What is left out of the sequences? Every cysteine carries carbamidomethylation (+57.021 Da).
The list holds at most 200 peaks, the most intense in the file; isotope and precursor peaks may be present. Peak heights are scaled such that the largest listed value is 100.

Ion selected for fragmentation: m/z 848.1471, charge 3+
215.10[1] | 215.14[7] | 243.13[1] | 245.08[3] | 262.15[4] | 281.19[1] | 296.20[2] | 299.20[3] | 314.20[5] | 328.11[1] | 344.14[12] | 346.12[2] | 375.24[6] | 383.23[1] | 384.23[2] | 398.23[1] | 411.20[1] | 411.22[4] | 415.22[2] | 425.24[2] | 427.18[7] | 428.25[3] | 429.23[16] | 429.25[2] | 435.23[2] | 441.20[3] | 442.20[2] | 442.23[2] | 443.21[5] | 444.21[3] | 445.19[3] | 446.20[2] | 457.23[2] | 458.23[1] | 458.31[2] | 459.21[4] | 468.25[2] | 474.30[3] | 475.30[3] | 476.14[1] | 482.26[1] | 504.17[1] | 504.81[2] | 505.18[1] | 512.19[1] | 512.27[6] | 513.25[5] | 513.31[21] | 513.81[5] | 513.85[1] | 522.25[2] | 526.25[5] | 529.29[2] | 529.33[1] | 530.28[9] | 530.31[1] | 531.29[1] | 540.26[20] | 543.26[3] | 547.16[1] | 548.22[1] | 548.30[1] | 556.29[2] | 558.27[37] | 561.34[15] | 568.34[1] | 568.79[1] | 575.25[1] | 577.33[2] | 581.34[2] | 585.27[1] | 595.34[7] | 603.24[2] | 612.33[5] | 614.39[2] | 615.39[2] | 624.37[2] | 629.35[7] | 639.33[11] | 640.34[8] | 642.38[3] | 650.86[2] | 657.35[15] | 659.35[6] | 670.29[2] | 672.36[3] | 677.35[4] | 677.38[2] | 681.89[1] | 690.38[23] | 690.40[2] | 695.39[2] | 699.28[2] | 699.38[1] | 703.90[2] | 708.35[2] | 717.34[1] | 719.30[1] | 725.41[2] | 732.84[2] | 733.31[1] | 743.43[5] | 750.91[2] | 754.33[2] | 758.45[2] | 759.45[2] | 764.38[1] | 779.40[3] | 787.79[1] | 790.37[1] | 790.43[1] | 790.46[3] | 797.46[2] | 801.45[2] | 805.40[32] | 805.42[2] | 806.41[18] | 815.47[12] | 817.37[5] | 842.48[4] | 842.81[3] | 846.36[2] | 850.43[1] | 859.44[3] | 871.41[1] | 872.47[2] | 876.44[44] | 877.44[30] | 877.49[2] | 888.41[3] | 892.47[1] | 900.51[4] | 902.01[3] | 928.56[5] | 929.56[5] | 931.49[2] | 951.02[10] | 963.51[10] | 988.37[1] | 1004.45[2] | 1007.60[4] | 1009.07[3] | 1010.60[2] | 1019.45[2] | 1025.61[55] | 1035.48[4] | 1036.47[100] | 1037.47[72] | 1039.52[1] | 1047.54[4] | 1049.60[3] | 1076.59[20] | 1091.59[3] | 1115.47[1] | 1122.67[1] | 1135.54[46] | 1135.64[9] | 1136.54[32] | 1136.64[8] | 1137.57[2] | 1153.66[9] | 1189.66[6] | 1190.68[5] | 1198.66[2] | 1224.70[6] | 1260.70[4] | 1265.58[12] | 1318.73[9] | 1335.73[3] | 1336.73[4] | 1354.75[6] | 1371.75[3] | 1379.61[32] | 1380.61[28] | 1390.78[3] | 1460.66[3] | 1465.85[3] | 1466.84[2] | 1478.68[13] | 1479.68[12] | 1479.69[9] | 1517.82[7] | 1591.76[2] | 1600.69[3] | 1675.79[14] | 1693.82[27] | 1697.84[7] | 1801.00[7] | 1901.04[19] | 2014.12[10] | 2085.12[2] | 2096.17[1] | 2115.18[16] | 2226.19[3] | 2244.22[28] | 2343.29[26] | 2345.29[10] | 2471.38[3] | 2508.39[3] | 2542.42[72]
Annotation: y5 614.39, y7 +GS 758.45, y8 +G 815.47, y9 +L 928.56, y10 +P 1025.61, y10^2+ 513.31, y11 +Q 1153.66, y11^2+ 577.33, y12 +A 1224.70, y13^2+ +E 677.38, y15^2+ +LI 790.46, y17^2+ +GY 900.51, y18 +T 1901.04, y18^2+ 951.02, y19 +I 2014.12, y20 +T 2115.18, y21 +E 2244.22, y22 +V 2343.29, y23 +K 2471.38, b3 +AKV 299.20, b4 +E 428.25, b5 +T 529.29, b6 +I 642.38, b7 +T 743.43, b9 +GY 963.51, b9^2+ 482.26, b10 +L 1076.59, b11 +I 1189.66, b11^2+ 595.34, b12 +E 1318.73, b13^2+ +A 695.39, b14 +Q 1517.82, b20 2085.12, b21^2+ +P 1091.59, b23^2+ +TI 1198.66, y8-H2O 797.46, y10-H2O 1007.60, y11-H2O 1135.64, y11-H2O^2+ 568.34, y13-H2O 1335.73, y13-NH3 1336.73, y21-H2O 2226.19, b3-H2O 281.19, b4-NH3 411.22, b5-NH3 512.27, b6-H2O 624.37, b7-H2O 725.41, b10-NH3^2+ 530.28, b12-H2O^2+ 650.86, b13-H2O 1371.75, b14-NH3^2+ 750.91, parent-NH3^3+ 842.48, parent 2542.42, int. IEAQ 442.23, b4 iso1 429.25, y10^2+ iso1 513.81, y5 iso1 615.39, parent-NH3^3+ iso1 842.81, y9 iso1 929.56, y11-H2O iso1 1136.64
Assignment: AKVETITGYLIEAQPLGGSRPTIK
Conf.: 99%
Calculated mass: 2541.4166 Da | Share of listed intensity explained: 33% | Cleavages seen: 20 of 23 | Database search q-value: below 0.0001 | Protein: Fibronectin (FN1, A0A673Z724) | Protein positions: 1940-1963 | Precursor neutral mass: 2541.419 Da
Probably mixed in: TLVDEVCADESVLSR (2+, m/z 846.91): b2 215.14, y2 262.15, b3 314.20, y3 375.24, b4 429.23, y4 474.30, b5 558.27, y5 561.34, b6 657.35, y6 690.38, y7 805.40, b7 817.37, y8 876.44, b8 888.41, y9 1036.47, y10 1135.54, y12 1379.61, y13 1478.68, y14 1591.76

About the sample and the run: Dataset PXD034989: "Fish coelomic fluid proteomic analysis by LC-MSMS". The digest was prepared with trypsin. Acquired on timsTOF Pro.